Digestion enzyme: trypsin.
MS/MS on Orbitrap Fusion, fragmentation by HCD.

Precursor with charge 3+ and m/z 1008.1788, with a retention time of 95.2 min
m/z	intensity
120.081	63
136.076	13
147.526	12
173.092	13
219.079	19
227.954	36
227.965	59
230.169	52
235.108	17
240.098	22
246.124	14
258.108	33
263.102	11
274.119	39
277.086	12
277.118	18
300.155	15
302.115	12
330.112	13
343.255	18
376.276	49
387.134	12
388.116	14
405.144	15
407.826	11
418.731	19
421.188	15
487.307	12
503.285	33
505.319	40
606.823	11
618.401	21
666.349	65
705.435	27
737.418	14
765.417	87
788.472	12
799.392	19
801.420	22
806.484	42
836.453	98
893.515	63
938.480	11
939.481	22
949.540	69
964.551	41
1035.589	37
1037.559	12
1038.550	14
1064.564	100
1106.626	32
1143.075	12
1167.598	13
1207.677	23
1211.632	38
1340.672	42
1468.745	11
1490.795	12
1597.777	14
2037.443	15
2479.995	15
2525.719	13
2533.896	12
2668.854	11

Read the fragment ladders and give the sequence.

A precursor at m/z 1008.1788 with charge 3+ means a neutral mass of 3021.515 Da.

y ladder as read from the C-terminus, with water plus a proton (19.018) as the base:
y1 376.276: +357.258 = K(+229.16)
y2 505.319: +129.043 = E
y3 618.401: +113.082 = L/I
y4 705.435: +87.034 = S
y5 806.484: +101.049 = T
y6 893.515: +87.031 = S
y7 964.551: +71.036 = A
y8 1035.589: +71.038 = A
y9 1106.626: +71.037 = A
y10 1207.677: +101.051 = T
Mass difference, last y ion to MH+: 1814.84 = an unresolved gap

From the N-terminus, the b series, with one proton (1.007) as its origin:
b1 343.255: +342.248 = L/I with the terminal +229.16
b2 503.285: +160.030 = C(+57.02)
b3 666.349: +163.064 = Y
b4 765.417: +99.068 = V
b5 836.453: +71.036 = A
b6 949.540: +113.087 = L/I
b7 1064.564: +115.024 = D
b8 1211.632: +147.068 = F
b9 1340.672: +129.040 = E
b10 1468.745: +128.073 = Q
b11 1597.777: +129.032 = E

Between the cleavages of b 1597.777 and y 1207.677, by the precursor mass: 218.08 = a mass that would fit A + M(+15.99), or M + S

Sequence with mass gaps: [+229.1629]-LC[+57.0215]YVALDFEQE[218.08 Da]TAAASTSLEK[+229.1629]. L = Leu or Ile.

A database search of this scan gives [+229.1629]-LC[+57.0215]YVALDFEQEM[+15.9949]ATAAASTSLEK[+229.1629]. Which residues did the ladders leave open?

Gap 218.08 -> M[+15.9949]A (218.073)
Its calculated mass is 3021.508 Da, and the precursor gives 3021.515.

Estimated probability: 99%
Peak labels: 1064.564 b7; 836.453 b5; 765.417 b4; 949.540 b6; 666.349 b3; 893.515 y6; 120.081 F immonium; 230.169 intact tag; 376.276 y1; 806.484 y5; 1340.672 b9; 964.551 y7; 505.319 y2; 1211.632 b8; 1035.589 y8; 258.108 int(EQ); 503.285 b2; 1106.626 y9; 705.435 y4; 1207.677 y10; 240.098 int(EQ-18); 618.401 y3; 219.079 int(M[+15.9949]A); 343.255 b1; 277.118 int(FE); 235.108 int(DF-28); 300.155 int(ALD); 405.144 int(QEM[+15.9949]); 1597.777 b11; 737.418 a4; 136.076 Y immonium; 173.092 int(AT); 387.134 int(QEM[+15.9949]-18); 788.472 y5-18; 277.086 int(EM[+15.9949]); 487.307 y2-18; 1490.795 y13-64; 263.102 int(DF); 1468.745 b10